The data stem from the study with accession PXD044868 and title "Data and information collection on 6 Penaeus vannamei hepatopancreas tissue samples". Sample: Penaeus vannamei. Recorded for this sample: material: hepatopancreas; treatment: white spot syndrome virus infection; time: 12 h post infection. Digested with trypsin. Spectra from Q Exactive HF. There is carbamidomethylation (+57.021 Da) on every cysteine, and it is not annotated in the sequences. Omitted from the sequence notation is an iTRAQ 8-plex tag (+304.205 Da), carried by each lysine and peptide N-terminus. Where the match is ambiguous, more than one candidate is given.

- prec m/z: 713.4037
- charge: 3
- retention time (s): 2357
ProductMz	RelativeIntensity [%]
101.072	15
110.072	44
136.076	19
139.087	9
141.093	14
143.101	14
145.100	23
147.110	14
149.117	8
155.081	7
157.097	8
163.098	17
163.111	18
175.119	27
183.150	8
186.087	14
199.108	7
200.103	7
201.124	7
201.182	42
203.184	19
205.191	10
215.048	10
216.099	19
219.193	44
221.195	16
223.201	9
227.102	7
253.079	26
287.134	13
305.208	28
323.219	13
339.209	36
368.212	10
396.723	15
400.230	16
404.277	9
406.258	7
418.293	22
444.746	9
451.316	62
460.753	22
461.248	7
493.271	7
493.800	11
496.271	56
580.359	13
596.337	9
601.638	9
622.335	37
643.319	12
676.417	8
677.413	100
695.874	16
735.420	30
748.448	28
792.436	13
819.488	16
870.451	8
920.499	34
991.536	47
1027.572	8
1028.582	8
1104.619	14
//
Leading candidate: TTDIGQALSQAAPEK
Confidence: almost certain, 99%
Other candidates: nothing close
Mods: only the fixed ones; Precursor error: +2.5 ppm; Intensity explained: 38%; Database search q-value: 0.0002; Protein: Prostaglandin reductase 1 (C7M84_006549, A0A423TER0); Residues: 201-215
Interpreted peaks:
451.32,y1
580.36,y2
677.41,y3
339.21,y3^2+
748.45,y4
819.49,y5
406.26,b1
622.34,b3
735.42,b4
792.44,b5
920.50,b6
991.54,b7
1104.62,b8
287.13,SQA internal
101.07,immonium Q